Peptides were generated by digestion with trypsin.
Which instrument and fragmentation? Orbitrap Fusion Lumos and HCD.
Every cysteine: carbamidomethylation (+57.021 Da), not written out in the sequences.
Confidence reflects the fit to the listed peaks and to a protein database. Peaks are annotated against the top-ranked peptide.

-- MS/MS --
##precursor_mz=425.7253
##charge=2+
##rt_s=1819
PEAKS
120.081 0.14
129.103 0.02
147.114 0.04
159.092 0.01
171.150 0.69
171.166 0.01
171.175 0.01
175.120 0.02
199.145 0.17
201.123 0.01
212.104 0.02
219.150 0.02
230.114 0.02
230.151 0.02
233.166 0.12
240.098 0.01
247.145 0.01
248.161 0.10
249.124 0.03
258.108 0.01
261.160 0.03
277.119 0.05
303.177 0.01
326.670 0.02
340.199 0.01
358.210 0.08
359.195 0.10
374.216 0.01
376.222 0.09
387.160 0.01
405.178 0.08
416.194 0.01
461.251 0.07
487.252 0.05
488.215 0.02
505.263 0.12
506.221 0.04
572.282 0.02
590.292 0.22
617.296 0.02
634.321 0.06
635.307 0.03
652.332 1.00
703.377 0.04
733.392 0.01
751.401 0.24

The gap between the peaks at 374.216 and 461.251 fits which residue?
Gap of 87.035 observed, consistent with residue mass 87.032 for serine (S).

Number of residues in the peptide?
8 residues.

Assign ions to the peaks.
590.292 (y6), 120.081 (Imm-F), 233.166 (a2), 461.251 (y5), 703.377 (y7), 261.160 (b2), 572.282 (y6-18), 175.120 (y1), 374.216 (y4), 303.177 (y3)

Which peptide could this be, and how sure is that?
FLESAGAR, probability 0.99
Apparently also in the isolation window: VVFEQTK (2+), giving 147.114 (y1), 199.145 (b2), 248.161 (y2), 376.222 (y3), 505.263 (y4), 652.332 (y5), 751.401 (y6)